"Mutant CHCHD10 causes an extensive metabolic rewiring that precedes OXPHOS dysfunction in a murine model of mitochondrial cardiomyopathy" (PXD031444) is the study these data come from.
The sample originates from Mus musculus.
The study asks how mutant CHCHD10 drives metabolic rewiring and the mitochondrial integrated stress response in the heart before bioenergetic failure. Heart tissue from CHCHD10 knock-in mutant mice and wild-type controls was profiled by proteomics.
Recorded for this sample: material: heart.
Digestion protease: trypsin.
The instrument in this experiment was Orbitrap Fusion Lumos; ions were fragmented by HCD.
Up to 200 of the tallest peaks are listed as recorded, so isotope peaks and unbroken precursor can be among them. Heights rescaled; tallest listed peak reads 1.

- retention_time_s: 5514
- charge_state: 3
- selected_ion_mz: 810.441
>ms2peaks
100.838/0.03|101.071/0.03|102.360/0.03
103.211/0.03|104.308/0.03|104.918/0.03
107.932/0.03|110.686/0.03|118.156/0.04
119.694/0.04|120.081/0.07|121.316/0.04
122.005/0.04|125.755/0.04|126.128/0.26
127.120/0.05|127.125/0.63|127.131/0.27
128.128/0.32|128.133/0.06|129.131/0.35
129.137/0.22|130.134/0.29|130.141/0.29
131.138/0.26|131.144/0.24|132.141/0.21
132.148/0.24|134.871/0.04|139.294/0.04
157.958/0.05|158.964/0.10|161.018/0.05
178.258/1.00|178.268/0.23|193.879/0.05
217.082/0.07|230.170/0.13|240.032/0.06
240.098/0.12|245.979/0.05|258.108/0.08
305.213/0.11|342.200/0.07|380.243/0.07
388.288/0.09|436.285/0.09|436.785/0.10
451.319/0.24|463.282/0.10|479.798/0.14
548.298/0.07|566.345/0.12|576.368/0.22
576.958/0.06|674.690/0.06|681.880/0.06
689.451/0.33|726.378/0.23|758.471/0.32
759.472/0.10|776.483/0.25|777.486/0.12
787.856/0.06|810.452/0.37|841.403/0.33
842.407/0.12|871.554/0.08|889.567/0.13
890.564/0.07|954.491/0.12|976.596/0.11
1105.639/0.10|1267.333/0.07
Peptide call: [+304.2071]-GTLLSLSEQELLDC[+57.0215]DK[+304.2071], high, 99%
Modifications: a TMTpro tag on the N-terminus, carbamidomethylation on C14 and a TMTpro tag on K16; Theoretical neutral mass: 2428.3016 Da; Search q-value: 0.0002; Source protein: Cathepsin F (Ctsf, Q9R013); Organism: Mus musculus
Peaks accounted for: y1+ at 451.319 | y2+ at 566.345 | y3+ at 726.378 | y4+ at 841.403 | y5+ at 954.491 | b2+ at 463.282 | b3+ at 576.368 | b4+ at 689.451 | b5+ at 776.483 | b6+ at 889.567 | b7+ at 976.596 | b8+ at 1105.639 | b5-H2O+ at 758.471 | b6-H2O+ at 871.554 | int SE at 217.082 | int EQ-H2O at 240.098 | int EQ at 258.108 | int LLD at 342.200 | imm(Q) at 101.071 | cleaved tag at 305.213 | reporter at 126.128 | reporter at 127.120 | reporter at 127.125 | reporter at 127.131 | reporter at 128.128 | reporter at 128.133 | reporter at 129.131 | reporter at 129.137 | reporter at 130.134 | reporter at 130.141 | reporter at 131.138 | reporter at 131.144 | reporter at 132.141 | reporter at 132.148 | b5-H2O+ iso1 at 759.472 | b5+ iso1 at 777.486 | y4+ iso1 at 842.407 | b6+ iso1 at 890.564